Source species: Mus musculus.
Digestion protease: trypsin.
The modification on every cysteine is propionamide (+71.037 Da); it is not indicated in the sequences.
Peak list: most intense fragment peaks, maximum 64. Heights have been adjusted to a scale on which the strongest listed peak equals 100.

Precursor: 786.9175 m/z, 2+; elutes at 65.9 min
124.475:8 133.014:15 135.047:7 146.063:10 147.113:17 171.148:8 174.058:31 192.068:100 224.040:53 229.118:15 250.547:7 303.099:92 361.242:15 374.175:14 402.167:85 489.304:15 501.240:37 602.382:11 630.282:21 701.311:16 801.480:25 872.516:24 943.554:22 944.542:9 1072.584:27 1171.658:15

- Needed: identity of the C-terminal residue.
  That is lysine (K).

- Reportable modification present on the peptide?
  Yes: acetylation on the N-terminus.

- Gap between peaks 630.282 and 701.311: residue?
  The step is 71.029; alanine (A) has residue mass 71.037 and matches it.

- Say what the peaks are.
  147.113 [y1 +K], 361.242 [y3 +TL], 489.304 [y4 +Q], 602.382 [y5 +L], 801.480 [y7 +AQ], 872.516 [y8 +A], 943.554 [y9 +A], 1072.584 [y10 +E], 1171.658 [y11 +V], 174.058 [b1 +(ac)-M], 303.099 [b2 +E], 402.167 [b3 +V], 501.240 [b4 +V], 630.282 [b5 +E], 701.311 [b6 +A], 146.063 [a1], 374.175 [a3], 229.118 [int. EV]

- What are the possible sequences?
  (ac)-MEVVEAAAQLQTLK (0.99)

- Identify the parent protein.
  H/ACA ribonucleoprotein complex non-core subunit NAF1 (Naf1, Q3UMQ8), residues 1 to 14.

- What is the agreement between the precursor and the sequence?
  -1.6 ppm, based on a calculated m/z of 786.9187.